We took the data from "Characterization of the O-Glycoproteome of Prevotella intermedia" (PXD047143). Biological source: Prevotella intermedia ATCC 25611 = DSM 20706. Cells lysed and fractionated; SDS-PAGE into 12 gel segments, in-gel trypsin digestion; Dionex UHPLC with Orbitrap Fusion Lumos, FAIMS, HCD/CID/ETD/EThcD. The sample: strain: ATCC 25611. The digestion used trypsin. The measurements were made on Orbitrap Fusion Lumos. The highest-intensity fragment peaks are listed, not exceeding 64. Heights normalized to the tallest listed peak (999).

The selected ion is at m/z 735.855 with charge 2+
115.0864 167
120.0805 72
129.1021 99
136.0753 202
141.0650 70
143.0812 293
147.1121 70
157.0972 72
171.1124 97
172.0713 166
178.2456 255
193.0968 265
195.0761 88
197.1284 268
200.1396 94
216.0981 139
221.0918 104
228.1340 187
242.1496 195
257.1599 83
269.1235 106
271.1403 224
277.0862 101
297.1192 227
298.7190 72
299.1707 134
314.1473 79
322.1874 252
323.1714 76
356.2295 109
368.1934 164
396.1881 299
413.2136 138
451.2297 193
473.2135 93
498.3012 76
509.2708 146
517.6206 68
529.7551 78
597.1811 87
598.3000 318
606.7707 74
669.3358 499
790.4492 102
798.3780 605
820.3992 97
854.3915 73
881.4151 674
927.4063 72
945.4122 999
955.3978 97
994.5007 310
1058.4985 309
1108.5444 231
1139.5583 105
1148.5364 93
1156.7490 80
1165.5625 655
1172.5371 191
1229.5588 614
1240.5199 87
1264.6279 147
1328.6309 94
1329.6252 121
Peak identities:
115.0864	a(2)
120.0805	F immonium
129.1021	internal-VG-CO
143.0812	b(2)
157.0972	internal-VG
171.1124	internal-AV
172.0713	internal-GN
200.1396	internal-NI-CO
228.1340	internal-NI
242.1496	b(3)
271.1403	internal-VGN
277.0862	internal-M[+15.9949]E
299.1707	b(4)
322.1874	y(2)
396.1881	b(5)-NH3
413.2136	b(5)
451.2297	y(3)
473.2135	y(7)++
509.2708	b(6)-NH3
529.7551	y(8)++
598.3000	y(4)
606.7707	y(10)-NH3++
669.3358	y(5)
798.3780	y(6)
881.4151	y(7)-CH4SO
927.4063	y(7)-H2O
945.4122	y(7)
994.5007	y(8)-CH4SO
1058.4985	y(8)
1108.5444	y(9)-CH4SO
1165.5625	y(10)-CH4SO
1172.5371	y(9)
1229.5588	y(10)
1264.6279	y(11)-CH4SO
1328.6309	y(11)
1329.6252	y(11) 13C
Suggested sequence: AAVGNIM[+15.9949]EAFERF
Confidence: 0.99
Not ruled out: none in contention
Molecular formula: C65H99N17O20S | Bonds covered: 10 of 12 | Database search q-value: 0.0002 | Measured neutral mass: 1469.695 Da | Termini: one end was not made by the enzyme